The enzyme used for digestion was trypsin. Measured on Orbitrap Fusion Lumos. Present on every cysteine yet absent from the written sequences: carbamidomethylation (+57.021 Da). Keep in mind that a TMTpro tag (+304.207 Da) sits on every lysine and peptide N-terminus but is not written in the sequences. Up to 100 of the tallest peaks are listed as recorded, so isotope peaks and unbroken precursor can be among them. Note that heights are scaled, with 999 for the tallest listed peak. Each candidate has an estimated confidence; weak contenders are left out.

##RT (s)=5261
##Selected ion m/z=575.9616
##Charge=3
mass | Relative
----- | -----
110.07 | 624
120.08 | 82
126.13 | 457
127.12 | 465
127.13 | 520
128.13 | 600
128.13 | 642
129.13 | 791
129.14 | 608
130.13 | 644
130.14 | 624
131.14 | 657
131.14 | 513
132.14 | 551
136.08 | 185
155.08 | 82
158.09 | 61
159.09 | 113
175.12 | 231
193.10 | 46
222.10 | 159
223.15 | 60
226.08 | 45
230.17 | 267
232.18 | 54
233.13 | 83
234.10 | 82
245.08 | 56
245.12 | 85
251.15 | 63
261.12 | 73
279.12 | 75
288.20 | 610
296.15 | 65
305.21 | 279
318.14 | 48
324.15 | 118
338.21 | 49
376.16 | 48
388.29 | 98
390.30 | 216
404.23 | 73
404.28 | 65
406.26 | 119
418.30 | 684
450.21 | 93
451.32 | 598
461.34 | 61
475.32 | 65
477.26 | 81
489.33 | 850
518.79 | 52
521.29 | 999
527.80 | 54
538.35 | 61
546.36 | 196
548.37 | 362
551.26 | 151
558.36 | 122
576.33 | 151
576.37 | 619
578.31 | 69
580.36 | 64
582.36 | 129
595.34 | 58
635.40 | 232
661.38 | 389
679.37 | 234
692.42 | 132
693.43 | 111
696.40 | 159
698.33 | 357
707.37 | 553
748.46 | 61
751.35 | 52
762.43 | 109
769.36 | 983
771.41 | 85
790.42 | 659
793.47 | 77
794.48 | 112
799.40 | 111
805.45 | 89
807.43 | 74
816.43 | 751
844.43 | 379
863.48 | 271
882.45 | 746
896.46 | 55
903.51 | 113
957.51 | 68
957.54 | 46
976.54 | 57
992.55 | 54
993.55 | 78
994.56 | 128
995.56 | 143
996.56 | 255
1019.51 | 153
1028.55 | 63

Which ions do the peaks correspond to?
175.12 y1 +R, 450.21 y4 +GMS, 551.26 y5 +T, 698.33 y6 +F, 769.36 y7 +A, 882.45 y8 +L, 1019.51 y9 +H, 406.26 b1 +T, 521.29 b2 +D, 707.37 b3 +W, 844.43 b4 +H, 957.51 b5 +L, 1028.55 b6 +A, 158.09 y1-NH3, 245.12 y2-NH3, 376.16 y3-NH3, 751.35 y7-H2O, 679.37 a3, 816.43 a4, 110.07 immonium H, 120.08 immonium F, 159.09 immonium W, 305.21 tag ion, 126.13 tag reporter, 127.12 tag reporter, 127.13 tag reporter, 128.13 tag reporter, 128.13 tag reporter, 129.13 tag reporter, 129.14 tag reporter, 130.13 tag reporter, 130.14 tag reporter, 131.14 tag reporter, 131.14 tag reporter, 132.14 tag reporter

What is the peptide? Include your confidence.
#1 TDWHLAFTGMSR (99%)

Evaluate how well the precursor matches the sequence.
The deviation from the calculated m/z of 575.9616 is 0.0 ppm.

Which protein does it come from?
Protein PRRC1 (Prrc1, Q3UPH1), residues 408 to 419.